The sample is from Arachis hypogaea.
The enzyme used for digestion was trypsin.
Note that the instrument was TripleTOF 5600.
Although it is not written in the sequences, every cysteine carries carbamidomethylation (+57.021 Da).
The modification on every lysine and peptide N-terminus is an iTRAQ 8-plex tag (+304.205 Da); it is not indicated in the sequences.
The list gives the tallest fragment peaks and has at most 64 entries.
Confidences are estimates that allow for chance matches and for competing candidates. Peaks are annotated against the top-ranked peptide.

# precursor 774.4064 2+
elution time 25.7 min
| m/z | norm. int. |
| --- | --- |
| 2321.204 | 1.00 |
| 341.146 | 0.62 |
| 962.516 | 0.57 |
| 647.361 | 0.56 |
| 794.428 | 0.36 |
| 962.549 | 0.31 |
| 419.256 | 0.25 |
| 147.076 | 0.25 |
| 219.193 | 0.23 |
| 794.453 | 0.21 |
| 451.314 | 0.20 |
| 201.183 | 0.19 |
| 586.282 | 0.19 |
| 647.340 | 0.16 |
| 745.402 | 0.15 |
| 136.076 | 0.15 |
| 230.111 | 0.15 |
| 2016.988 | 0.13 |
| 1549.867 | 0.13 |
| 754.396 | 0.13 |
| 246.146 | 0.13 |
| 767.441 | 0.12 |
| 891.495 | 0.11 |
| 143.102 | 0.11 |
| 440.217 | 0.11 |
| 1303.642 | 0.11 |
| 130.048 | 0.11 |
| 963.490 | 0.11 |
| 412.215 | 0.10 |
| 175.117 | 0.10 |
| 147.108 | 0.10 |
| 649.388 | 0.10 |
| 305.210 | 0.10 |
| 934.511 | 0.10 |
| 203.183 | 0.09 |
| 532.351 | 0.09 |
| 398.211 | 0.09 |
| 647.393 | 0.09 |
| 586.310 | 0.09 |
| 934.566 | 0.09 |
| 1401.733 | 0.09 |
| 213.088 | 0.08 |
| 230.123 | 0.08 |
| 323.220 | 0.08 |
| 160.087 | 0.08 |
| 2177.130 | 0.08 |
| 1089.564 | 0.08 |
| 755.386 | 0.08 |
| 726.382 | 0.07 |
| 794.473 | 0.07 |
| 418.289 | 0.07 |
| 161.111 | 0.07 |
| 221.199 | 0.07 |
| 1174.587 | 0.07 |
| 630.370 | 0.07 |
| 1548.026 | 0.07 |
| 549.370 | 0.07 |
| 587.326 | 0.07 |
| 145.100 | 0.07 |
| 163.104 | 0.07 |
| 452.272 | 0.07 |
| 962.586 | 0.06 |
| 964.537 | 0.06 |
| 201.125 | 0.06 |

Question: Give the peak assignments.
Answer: 130.048 -> y1-NH3 | 147.076 -> y1 | 246.146 -> y2 | 305.210 -> intact tag | 341.146 -> internal PDQ | 419.256 -> b1 | 586.282 -> y5 | 647.361 -> b3 | 794.428 -> b4 | 891.495 -> b5 | 962.516 -> b6 | 1174.587 -> b8 | 1401.733 -> b10

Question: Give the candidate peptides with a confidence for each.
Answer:
1. NLDFPAPDQVQ (confidence 0.99)

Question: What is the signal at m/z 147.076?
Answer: m/z 147.076 is due to y1, that is, the last residue (Q), charge 1+.

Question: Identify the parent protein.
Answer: Secoisolariciresinol dehydrogenase (Ahy_A06g026970, A0A445CMA2), residues 342 to 352; number of other genes with the same peptide: 1.

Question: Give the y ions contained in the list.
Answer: y1, y2 and y5.

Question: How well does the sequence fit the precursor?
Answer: The theoretical value, m/z 774.4040, yields a relative error of +3.1 ppm.